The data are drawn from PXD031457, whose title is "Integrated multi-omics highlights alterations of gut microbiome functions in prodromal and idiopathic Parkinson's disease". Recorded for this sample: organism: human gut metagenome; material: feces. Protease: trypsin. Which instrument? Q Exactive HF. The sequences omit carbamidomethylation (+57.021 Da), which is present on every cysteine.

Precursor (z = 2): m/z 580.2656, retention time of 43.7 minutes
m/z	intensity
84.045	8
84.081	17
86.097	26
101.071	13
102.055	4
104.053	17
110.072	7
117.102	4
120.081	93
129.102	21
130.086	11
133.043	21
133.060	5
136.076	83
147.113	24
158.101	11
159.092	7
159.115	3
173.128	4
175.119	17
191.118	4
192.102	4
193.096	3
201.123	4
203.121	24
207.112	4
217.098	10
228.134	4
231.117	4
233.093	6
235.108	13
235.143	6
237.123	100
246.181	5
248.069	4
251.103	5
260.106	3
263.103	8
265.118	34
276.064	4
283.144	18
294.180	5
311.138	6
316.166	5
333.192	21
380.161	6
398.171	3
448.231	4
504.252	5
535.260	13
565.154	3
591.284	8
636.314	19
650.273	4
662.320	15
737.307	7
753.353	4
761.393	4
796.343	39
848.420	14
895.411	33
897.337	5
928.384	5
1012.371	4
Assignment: TYVCTSCLR
Probability correct: 99%
Not ruled out: none
Modified residues: only the fixed ones
Elemental formula: C47H78N14O16S2
Mass error: +0.4 ppm
Share of listed intensity explained: 44%
Backbone bonds with an ion: 6 of 8
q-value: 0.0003
Neutral mass: 1158.517 Da
Peak annotations:
m/z 86.10: Imm-L/I
m/z 133.04: Imm-C(cam)
m/z 136.08: Imm-Y
m/z 175.12: y1
m/z 237.12: a2
m/z 248.07: internal SC
m/z 260.11: internal VC
m/z 265.12: b2
m/z 448.23: y3
m/z 535.26: y4
m/z 636.31: y5
m/z 796.34: y6
m/z 895.41: y7